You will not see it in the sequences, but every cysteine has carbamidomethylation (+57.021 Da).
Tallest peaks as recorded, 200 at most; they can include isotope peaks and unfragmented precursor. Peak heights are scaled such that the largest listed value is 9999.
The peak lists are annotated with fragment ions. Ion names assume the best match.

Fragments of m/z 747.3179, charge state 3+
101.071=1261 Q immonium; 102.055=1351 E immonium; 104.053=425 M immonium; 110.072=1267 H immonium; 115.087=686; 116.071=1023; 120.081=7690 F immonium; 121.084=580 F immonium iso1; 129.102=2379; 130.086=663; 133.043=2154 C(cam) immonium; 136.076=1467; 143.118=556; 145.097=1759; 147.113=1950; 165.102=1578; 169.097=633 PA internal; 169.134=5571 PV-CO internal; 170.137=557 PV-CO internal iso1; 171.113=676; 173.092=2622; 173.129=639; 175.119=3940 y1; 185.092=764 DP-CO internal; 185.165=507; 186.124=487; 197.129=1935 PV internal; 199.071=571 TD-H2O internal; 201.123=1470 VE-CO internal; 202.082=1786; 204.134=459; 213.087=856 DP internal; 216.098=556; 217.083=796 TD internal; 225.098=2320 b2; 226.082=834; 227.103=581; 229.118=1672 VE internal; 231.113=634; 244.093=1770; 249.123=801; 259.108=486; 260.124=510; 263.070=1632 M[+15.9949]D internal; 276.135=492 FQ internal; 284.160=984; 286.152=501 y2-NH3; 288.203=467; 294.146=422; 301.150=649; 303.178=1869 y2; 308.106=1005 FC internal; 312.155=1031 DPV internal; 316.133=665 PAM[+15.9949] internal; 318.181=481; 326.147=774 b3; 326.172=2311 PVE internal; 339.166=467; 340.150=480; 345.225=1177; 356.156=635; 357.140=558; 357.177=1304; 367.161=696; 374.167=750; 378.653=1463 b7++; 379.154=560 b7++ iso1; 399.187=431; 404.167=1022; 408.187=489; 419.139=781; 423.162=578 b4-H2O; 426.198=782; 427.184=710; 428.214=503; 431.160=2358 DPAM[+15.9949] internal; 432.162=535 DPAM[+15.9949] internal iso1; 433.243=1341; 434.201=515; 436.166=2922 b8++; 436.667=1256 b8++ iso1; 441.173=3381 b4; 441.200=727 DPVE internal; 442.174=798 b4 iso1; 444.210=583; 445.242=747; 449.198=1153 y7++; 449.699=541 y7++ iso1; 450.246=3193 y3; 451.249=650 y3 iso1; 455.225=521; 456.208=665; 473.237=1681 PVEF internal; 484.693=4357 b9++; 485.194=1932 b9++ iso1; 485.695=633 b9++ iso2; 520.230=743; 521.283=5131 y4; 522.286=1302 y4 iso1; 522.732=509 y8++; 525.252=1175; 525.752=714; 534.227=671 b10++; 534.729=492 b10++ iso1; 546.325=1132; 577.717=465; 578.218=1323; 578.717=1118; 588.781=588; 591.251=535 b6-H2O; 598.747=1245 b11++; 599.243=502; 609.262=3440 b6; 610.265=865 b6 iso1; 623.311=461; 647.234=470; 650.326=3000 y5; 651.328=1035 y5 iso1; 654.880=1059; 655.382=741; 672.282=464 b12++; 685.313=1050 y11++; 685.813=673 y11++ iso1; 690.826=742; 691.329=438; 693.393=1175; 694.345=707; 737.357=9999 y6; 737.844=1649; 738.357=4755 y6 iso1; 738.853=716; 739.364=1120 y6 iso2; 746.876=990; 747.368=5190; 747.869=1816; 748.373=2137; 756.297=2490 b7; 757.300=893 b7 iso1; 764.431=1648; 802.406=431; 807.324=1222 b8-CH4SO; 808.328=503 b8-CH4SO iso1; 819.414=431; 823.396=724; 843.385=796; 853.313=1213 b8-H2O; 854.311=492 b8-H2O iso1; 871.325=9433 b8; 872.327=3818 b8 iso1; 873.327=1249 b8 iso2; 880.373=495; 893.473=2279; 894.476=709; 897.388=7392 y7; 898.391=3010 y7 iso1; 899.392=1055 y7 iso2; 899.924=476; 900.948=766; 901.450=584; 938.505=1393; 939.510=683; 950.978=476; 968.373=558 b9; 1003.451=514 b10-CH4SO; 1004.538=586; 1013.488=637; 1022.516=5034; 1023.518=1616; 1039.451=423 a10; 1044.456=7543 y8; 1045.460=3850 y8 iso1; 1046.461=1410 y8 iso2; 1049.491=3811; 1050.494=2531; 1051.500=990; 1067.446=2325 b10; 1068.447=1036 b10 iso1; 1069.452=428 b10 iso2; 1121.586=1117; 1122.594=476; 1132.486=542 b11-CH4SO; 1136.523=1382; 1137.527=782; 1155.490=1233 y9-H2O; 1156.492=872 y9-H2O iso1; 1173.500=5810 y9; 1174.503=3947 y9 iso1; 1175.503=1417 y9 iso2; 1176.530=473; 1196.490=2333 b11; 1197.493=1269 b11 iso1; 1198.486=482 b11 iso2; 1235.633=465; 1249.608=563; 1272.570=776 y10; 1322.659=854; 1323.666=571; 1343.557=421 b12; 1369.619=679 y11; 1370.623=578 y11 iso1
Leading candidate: SHTDPAM[+15.9949]DPVEFCSEAFQR (confidence 98%)
Modified residues: oxidation on M7
Calculated mass: 2238.9310 Da
Precursor error: +0.4 ppm
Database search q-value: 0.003
Protein match: E3 ubiquitin-protein ligase RNF213 (Rnf213, E9Q555)
Protein positions: 2109-2127
Order not shown by the fragments: S1-H2, P5-A6

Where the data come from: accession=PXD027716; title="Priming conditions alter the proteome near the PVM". The sample material stems from Mus musculus. Experimental condition: strain: T. gondii ME49 expressing GFP and luciferase; material: bone marrow-derived dendritic cells; treatment: Toxoplasma gondii infection; time: 2 h post-infection. Enzymatic digestion was performed using trypsin. Note that the data were acquired on Q Exactive HF with HCD fragmentation.